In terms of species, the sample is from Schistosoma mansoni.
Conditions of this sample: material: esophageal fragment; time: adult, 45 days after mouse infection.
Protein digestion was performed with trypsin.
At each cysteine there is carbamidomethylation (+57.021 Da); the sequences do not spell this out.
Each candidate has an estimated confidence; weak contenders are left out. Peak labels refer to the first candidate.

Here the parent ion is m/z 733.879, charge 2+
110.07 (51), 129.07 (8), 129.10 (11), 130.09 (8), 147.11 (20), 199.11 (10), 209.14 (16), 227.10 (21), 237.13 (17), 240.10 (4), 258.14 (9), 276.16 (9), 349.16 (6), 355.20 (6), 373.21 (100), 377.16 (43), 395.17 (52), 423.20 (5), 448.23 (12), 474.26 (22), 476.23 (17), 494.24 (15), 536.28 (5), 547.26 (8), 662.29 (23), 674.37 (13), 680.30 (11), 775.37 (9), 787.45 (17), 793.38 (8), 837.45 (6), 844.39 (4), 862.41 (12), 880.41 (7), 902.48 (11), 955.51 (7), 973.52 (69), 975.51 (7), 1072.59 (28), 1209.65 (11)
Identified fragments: y1 147.11 | y2 276.16 | y3 373.21 | y4 474.26 | y6 674.37 | y7 787.45 | y8 902.48 | y9 973.52 | y10 1072.59 | y11 1209.65 | b3 395.17 | b4 494.24 | b6 680.30 | b7 793.38 | b8 880.41 | y1-H2O 129.10 | y1-NH3 130.09 | y2-H2O 258.14 | y3-H2O 355.20 | y9-H2O 955.51 | b2-H2O 240.10 | b3-H2O 377.16 | b4-H2O 476.23 | b5-H2O 547.26 | b6-H2O 662.29 | b7-H2O 775.37 | b8-H2O 862.41 | internal TP 199.11 | internal HV-CO 209.14 | internal PE 227.10 | internal HV 237.13 | internal HVAD 423.20 | Imm-H 110.07
ID: EQHVADISLTPEK [very high, 99%]
Mods: none; Monoisotopic mass: 1465.7413 Da; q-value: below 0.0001; Precursor neutral mass: 1465.743 Da; Order not fixed by the main ion series: E1-Q2